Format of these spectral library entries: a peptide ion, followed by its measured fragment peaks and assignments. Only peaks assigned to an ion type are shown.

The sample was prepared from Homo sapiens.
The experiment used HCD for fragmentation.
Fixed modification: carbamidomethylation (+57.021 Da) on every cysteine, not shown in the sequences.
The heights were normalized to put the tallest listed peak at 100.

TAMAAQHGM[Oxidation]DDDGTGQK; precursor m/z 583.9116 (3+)
<pre>
101.072,16 (imm. Q)
104.053,26 (imm. M)
110.072,37 (imm. H)
129.103,12 (y1-18)
145.097,100 (a2)
147.113,10 (y1)
173.092,57 (b2)
175.090,13 (internal AM-28)
195.088,18 (internal HG)
203.085,9 (internal AM)
304.133,6 (b3)
342.124,16 (internal HGM[Oxidation])
490.263,11 (y5)
556.259,6 (b6-18)
556.735,6 (y11-64^2+)
588.733,18 (y11^2+)
605.291,6 (y6)
644.253,10 (y12-17^2+)
656.286,7 (y13-64^2+)
688.281,16 (y13^2+)
691.802,14 (y14-64^2+)
723.801,42 (y14^2+)
757.322,21 (y15-64^2+)
757.824,23 (y15-64^2+ iso1)
789.321,43 (y15^2+)
824.842,8 (y16^2+)
975.405,9 (y10-64)
1039.401,15 (y10)
1176.462,8 (y11)
</pre>
Confidence: near certain

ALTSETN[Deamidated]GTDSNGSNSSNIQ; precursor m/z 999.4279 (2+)
<pre>
130.050,32 (y1-17)
147.076,100 (y1)
157.133,9 (a2)
185.128,21 (b2)
200.139,7 (internal NI-28)
202.082,8 (internal SN)
228.134,7 (internal NI)
260.160,51 (y2)
286.176,13 (b3)
315.166,9 (internal SNI)
355.197,8 (b4-18)
374.203,11 (y3)
402.198,7 (internal SSNI)
461.234,6 (y4)
484.240,12 (b5-18)
502.251,10 (b5)
585.288,7 (b6-18)
603.303,6 (b6)
718.324,11 (b7)
991.420,8 (b10)
1192.498,6 (b12)
1851.779,7 (b19)
</pre>
Confidence: near certain

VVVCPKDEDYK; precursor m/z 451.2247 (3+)
<pre>
129.102,32 (y1-18)
130.087,12 (y1-17)
133.043,20 (imm. C(cam))
136.076,28 (imm. Y)
147.113,25 (y1)
171.149,100 (a2)
199.144,29 (b2)
226.154,9 (internal PK)
232.112,12 (internal VC-28)
260.106,24 (internal VC)
310.176,65 (y2)
359.174,6 (internal VVC)
447.714,13 (y7^2+)
519.219,7 (y8-17^2+)
527.730,31 (y8^2+)
577.263,19 (y9^2+)
585.251,35 (internal PKDED)
626.797,12 (y10^2+)
669.271,9 (y5)
748.316,9 (internal PKDEDY)
894.420,76 (y7)
1054.445,11 (y8)
</pre>
Confidence: near certain